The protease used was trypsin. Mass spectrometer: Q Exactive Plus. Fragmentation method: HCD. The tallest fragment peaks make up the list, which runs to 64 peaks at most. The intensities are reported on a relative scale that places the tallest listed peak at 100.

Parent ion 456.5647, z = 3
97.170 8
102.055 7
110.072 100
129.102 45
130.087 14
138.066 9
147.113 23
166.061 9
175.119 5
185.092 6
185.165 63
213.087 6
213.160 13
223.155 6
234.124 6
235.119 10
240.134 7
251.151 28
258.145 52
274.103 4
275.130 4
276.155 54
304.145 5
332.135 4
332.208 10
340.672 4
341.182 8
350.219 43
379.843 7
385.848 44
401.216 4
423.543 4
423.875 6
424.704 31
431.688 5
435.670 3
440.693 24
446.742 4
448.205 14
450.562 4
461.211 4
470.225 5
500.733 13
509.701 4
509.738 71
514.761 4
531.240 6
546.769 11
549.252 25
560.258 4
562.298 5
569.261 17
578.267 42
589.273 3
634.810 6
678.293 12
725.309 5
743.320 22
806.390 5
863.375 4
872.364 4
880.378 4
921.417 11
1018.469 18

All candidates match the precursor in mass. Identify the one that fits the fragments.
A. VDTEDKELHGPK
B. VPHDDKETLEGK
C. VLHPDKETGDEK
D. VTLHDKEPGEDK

Answer: C, VLHPDKETGDEK.

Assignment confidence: 99%
Fragment assignments: 147.113 y_1; 276.155 y_2; 448.205 y_4; 549.252 y_5; 275.130 y_5++; 678.293 y_6; 806.390 y_7; 921.417 y_8; 461.211 y_8++; 1018.469 y_9; 509.738 y_9++; 578.267 y_10++; 385.848 y_10+++; 634.810 y_11++; 423.543 y_11+++; 213.160 b_2; 350.219 b_3; 562.298 b_5; 546.769 b_10++; 129.102 y_1-H2O; 130.087 y_1-NH3; 258.145 y_2-H2O; 531.240 y_5-H2O; 500.733 y_9-H2O++; 569.261 y_10-H2O++; 332.208 b_3-H2O; 401.216 b_7-H2O++; 185.165 a_2; 450.562 p-H2O+++; 185.092 internal PD-CO; 213.087 internal PD; 223.155 internal LH-CO; 235.119 internal HP; 251.151 internal LH; 274.103 internal TGD; 341.182 internal PDK; 470.225 internal PDKE; 102.055 imm(E); 110.072 imm(H); 423.875 y_11+++ isotope